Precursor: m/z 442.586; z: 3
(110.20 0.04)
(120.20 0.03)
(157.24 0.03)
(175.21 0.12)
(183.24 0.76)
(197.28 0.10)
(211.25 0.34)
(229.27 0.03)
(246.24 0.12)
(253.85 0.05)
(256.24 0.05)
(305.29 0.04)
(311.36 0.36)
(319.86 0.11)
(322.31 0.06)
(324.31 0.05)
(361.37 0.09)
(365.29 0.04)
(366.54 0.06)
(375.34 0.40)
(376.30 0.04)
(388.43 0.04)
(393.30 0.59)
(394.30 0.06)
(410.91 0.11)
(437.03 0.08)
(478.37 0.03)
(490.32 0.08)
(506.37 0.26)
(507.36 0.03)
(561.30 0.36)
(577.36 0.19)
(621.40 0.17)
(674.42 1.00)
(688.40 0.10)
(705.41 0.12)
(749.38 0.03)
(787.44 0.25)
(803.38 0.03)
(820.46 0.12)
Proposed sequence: RVHLDQALAFR 0.99
Molecular formula: C59H96N20O15
Explained intensity: 39%
Bond coverage: 5 of 10
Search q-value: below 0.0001
Precursor neutral mass: 1324.736 Da
Order not shown by the fragments: R1-V2, H3-D5, A7-A9
Ion assignments:
(110.20 0.04) (imm. H)
(120.20 0.03) (imm. F)
(157.24 0.03) (y1-H2O)
(175.21 0.12) (y1)
(183.24 0.76) (n/a)
(197.28 0.10) (b3 2+ or y3 2+)
(211.25 0.34) (n/a)
(229.27 0.03) (n/a)
(246.24 0.12) (n/a)
(253.85 0.05) (n/a)
(256.24 0.05) (b2)
(305.29 0.04) (y2-NH3)
(311.36 0.36) (b5 2+)
(319.86 0.11) (n/a)
(322.31 0.06) (y2)
(324.31 0.05) (n/a)
(361.37 0.09) (n/a)
(365.29 0.04) (a3)
(366.54 0.06) (n/a)
(375.34 0.40) (n/a)
(376.30 0.04) (n/a)
(388.43 0.04) (n/a)
(393.30 0.59) (y3 or b3)
(394.30 0.06) (n/a)
(410.91 0.11) (y7 2+ or b7 2+)
(437.03 0.08) (n/a)
(478.37 0.03) (a4)
(490.32 0.08) (n/a)
(506.37 0.26) (y4 or b4)
(507.36 0.03) (n/a)
(561.30 0.36) (n/a)
(577.36 0.19) (y5)
(621.40 0.17) (b5)
(674.42 1.00) (n/a)
(688.40 0.10) (y6-NH3)
(705.41 0.12) (y6)
(749.38 0.03) (b6)
(787.44 0.25) (n/a)
(803.38 0.03) (n/a)
(820.46 0.12) (y7 or b7)

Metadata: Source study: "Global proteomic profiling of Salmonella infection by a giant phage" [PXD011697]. The sample: organism: Salmonella enterica serovar Typhimurium; material: cells; medium: M9CA medium with glucose. Protease for the digest: trypsin. The experiment used Orbitrap Fusion Lumos as its mass spectrometer. Fragment tolerance: 0.5 m/z.